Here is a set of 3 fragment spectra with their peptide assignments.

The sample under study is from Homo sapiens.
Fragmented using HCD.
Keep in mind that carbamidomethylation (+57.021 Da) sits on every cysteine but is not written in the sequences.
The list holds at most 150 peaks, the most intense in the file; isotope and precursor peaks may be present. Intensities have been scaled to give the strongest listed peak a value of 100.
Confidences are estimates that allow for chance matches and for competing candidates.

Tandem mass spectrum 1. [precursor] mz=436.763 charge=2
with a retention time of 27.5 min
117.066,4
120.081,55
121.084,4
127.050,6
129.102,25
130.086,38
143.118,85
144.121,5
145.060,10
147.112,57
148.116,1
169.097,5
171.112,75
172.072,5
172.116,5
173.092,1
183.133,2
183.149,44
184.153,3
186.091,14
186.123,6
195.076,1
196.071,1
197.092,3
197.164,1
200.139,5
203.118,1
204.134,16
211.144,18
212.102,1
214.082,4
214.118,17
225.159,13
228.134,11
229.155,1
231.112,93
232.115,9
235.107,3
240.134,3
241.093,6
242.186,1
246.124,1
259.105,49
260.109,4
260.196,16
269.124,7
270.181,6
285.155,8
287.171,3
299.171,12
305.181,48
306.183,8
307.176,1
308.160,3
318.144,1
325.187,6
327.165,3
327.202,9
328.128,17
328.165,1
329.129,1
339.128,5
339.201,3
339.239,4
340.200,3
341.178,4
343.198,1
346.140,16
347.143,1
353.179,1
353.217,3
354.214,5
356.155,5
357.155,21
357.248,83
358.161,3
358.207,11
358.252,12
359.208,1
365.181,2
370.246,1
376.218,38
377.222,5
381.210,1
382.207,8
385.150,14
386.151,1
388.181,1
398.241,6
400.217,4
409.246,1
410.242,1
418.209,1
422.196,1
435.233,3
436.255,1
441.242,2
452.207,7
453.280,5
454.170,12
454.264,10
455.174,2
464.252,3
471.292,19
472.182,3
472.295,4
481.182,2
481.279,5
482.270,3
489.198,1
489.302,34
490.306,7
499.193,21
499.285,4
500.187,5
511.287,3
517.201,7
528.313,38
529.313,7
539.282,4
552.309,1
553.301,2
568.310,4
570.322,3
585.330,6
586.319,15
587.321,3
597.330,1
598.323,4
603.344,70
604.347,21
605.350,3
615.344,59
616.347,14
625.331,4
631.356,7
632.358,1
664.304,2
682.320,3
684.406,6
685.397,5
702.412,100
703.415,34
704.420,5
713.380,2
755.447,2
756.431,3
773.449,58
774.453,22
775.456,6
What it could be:
1. VAVNLATGK	confident
Elemental formula: C38H69N11O12; Theoretical neutral mass: 871.5127 Da; From protein: RNA-binding protein 6 (RBM6, P78332); Protein's organism: Homo sapiens; Order not shown by the fragments: none
Peak labels:
y7+	702.412
a2+	143.118
b2+	171.112
y6+	603.344
y8+	773.449
y1+	147.112
y3+	305.181
y4+	376.218
y1-NH3+	130.086
y5+	489.302
y7+ M+1	703.415
y1-H2O+	129.102
y8+ M+1	774.453
y6+ M+1	604.347
y5-H2O+	471.292
internal VN	214.118
y2+	204.134
y6-NH3+	586.319
internal NLA	299.171
internal NL	228.134
y4-H2O+	358.207
internal VNL	327.202
y3+ M+1	306.183
internal AVN	285.155
y5+ M+1	490.306
y7-H2O+	684.406
internal AVNL	398.241
b3+	270.181
y6-H2O+	585.330
y8+ M+2	775.456
y2-H2O+	186.123
y4+ M+1	377.222
a2+ M+1	144.121
y7+ M+2	704.420
b2+ M+1	172.116
internal NL-CO	200.139
internal NLAT	400.217
y5-H2O+ M+1	472.295
y6-NH3+ M+1	587.321
y3-H2O+	287.171
y8-NH3+	756.431
y6+ M+2	605.350
internal AT	173.092
y4-H2O+ M+1	359.208
y7-NH3++	343.198
a3+	242.186
y1+ M+1	148.116

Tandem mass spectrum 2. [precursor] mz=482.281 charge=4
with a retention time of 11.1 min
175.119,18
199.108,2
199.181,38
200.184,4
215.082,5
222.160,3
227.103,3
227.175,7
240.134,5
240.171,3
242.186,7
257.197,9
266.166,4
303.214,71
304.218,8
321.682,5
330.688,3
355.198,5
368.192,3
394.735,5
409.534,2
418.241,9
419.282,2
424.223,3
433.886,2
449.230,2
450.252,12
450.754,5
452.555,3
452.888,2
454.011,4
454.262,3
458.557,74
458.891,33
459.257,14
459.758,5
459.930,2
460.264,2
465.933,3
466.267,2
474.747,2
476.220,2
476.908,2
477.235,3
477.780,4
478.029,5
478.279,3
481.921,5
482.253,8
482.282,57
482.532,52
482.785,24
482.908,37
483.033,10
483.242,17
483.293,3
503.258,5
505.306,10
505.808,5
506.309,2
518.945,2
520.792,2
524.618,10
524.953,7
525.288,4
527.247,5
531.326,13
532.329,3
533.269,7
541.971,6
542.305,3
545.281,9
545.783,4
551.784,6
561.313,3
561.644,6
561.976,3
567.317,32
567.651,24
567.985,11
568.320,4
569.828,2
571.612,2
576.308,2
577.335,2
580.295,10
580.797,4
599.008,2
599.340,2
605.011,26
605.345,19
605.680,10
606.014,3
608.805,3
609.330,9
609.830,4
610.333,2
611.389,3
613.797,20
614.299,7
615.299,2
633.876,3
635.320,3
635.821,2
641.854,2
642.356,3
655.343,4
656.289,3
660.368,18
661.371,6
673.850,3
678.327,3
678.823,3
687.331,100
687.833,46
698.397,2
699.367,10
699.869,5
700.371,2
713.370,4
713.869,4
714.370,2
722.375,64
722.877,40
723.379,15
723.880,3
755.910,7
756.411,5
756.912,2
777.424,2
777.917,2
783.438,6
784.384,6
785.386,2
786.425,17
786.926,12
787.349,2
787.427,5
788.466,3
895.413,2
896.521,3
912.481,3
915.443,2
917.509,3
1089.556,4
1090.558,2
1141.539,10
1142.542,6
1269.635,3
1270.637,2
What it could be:
1. LLKKPEKGDEKELDKR	confident
Elemental formula: C84H148N24O27; Theoretical neutral mass: 1925.0946 Da; From protein: Regulator of nonsense transcripts 3B (UPF3B, Q9BZI7); Protein's organism: Homo sapiens; Order not shown by the fragments: G8-D9
Peak labels:
y2+	303.214
y12++	722.375
parent++++	482.282
parent++++ M+1	482.532
y12++ M+1	722.877
a2+	199.181
y14+++	567.317
y15+++	605.011
parent++++ M+2	482.785
y14+++ M+1	567.651
y15+++ M+1	605.345
y1+	175.119
y5+	660.368
y13++	786.425
y12++ M+2	723.379
y7++	459.257
y4+	531.326
y13++ M+1	786.926
y7-H2O++	450.252
y14+++ M+2	567.985
b9++	505.306
parent++++ M+3	483.033
y13+++	524.618
y15+++ M+2	605.680
y10++	609.330
y3+	418.241
internal KK	257.197
y9++	545.281
y2+ M+1	304.218
b2+	227.175
b4++	242.186
y13+++ M+1	524.953
y5+ M+1	661.371
b14+++	541.971
y7++ M+1	459.758
y7-H2O++ M+1	450.754
internal PEKGD	527.247
internal KPE	355.198
y5-H2O++	321.682
b9++ M+1	505.808
y13++ M+2	787.427
y6++	394.735
parent-NH3++++	478.029
y12-H2O++	713.370
y12-H2O++ M+1	713.869
y10++ M+1	609.830
y15++++	454.011
y9+	1089.556
y13+++ M+2	525.288
y4++	266.166
y9++ M+1	545.783
a2+ M+1	200.184
parent-H2O++++	477.780
y14+++ M+3	568.320
y12++ M+3	723.880
y5-H2O+	642.356
b10-NH3++	561.313
b14+++ M+1	542.305
internal KKPE	483.293
y15++++ M+1	454.262
y11++	673.850
internal PE	227.103
y15+++ M+3	606.014
y7+	917.509
b11++	633.876
y4+ M+1	532.329
b12+++	465.933
internal PEKGDE	656.289
y5++	330.688
y6+	788.466
parent-NH3++++ M+1	478.279
b12++	698.397
b7++	419.282
y13-NH3++	777.917
b10++	569.828
y13-H2O++	777.424
y12-H2O++ M+2	714.370
y7++ M+2	460.264
b12+++ M+1	466.267
internal PE-CO	199.108
y9+ M+1	1090.558
b9++ M+2	506.309
y10++ M+2	610.333

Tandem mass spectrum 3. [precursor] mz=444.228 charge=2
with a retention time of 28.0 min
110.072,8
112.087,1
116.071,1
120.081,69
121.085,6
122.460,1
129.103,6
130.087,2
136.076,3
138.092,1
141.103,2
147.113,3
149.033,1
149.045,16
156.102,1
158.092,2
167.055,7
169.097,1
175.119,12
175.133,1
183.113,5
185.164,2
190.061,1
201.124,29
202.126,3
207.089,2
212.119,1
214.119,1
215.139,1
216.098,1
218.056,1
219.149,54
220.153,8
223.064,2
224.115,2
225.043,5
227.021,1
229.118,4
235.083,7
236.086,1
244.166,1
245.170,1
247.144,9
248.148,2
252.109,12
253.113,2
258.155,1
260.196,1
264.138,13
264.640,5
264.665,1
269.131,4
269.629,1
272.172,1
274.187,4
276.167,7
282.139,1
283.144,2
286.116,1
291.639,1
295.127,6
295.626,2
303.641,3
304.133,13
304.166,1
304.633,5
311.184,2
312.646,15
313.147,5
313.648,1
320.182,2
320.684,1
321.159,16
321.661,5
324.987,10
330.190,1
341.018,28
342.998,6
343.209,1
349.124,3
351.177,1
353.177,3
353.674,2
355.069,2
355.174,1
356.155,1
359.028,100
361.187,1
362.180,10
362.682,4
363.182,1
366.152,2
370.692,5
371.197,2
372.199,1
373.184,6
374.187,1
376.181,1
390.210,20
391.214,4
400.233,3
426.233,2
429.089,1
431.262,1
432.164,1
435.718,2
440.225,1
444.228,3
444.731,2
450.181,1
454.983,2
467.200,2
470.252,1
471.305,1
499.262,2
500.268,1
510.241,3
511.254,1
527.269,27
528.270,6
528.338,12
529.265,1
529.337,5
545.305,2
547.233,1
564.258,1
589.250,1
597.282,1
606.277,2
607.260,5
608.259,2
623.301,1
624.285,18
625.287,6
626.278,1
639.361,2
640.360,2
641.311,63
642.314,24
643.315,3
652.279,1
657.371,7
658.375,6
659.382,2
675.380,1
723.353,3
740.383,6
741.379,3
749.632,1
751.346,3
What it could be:
1. FVNHNTR	confident
Elemental formula: C38H58N14O11; Theoretical neutral mass: 886.4409 Da; From protein: E3 ubiquitin-protein ligase Itchy homolog (ITCH, Q96J02); Protein's organism: Homo sapiens; Order not shown by the fragments: none
Peak labels:
immonium F	120.081
y5+	641.311
a2+	219.149
y4+	527.269
y5+ M+1	642.314
y3+	390.210
y5-NH3+	624.285
y5++	321.159
y5-NH3++	312.646
y4++	264.138
internal NH	252.109
y1+	175.119
y6-NH3++	362.180
b2+	247.144
immonium H	110.072
a2+ M+1	220.153
y2+	276.167
y5-NH3+ M+1	625.287
y6+	740.383
y3-NH3+	373.184
immonium F M+1	121.085
y4+ M+1	528.270
y5-NH3++ M+1	313.147
y6++	370.692
y5++ M+1	321.661
y4++ M+1	264.640
y6-NH3++ M+1	362.682
y3+ M+1	391.214
y5+ M+2	643.315
y6-NH3+	723.353
parent++	444.228
y4-NH3+	510.241
y6++ M+1	371.197
parent++ M+1	444.731
parent-NH3++	435.718
internal NH-CO	224.115
y1-NH3+	158.092
internal NH M+1	253.113
internal NHN	366.152
internal NHNT	467.200
b2+ M+1	248.148
internal NT	216.098
internal VN	214.119
immonium R-NH3	112.087
y5-H2O+	623.301
y3-NH3+ M+1	374.187
y6-NH3++ M+2	363.182
b3+	361.187
internal VNH	351.177
y5-NH3++ M+2	313.648
y2-H2O+	258.155
y3-H2O+	372.199